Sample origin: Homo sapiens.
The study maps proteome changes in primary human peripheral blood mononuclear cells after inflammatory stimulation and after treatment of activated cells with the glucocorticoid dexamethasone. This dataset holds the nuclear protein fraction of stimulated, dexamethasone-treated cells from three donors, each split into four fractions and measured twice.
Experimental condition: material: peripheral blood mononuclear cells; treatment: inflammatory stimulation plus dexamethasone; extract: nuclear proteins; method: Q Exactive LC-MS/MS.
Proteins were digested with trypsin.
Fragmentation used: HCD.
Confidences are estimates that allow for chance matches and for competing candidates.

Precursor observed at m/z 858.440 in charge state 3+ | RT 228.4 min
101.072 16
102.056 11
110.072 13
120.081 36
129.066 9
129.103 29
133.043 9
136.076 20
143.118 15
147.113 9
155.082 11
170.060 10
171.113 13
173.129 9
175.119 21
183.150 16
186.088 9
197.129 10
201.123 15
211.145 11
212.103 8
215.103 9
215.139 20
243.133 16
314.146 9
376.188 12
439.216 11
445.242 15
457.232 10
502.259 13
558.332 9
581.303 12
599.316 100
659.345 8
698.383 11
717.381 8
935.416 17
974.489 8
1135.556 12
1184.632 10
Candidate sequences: {"ELVDIFVVGQQC(cam)PLFEVPGPNSK as its M+1 isotope": "weak", "ELVDIFVVGQQ(deam)C(cam)PLFEVPGPNSK": "very weak", "ELVDIFVVGQ(deam)QC(cam)PLFEVPGPNSK": "very weak"}
Organism: Homo sapiens
Interpreted peaks, assuming the first: imm(Q) 101.072, a1 102.056, imm(F) 120.081, y1-H2O 129.103, imm(C(cam)) 133.043, y1 147.113, int. PG 155.082, int. PL-CO 183.150, int. GQ 186.088, int. VP 197.129, int. PL 211.145, int. PN 212.103, int. VD 215.103, a2 215.139, b2 243.133, int. GQQ 314.146, int. DIF 376.188, b4-H2O 439.216, y4 445.242, b4 457.232, y5 502.259, y6-H2O 581.303, y6 599.316, y7 698.383, b6 717.381, y9 974.489, y11 1184.632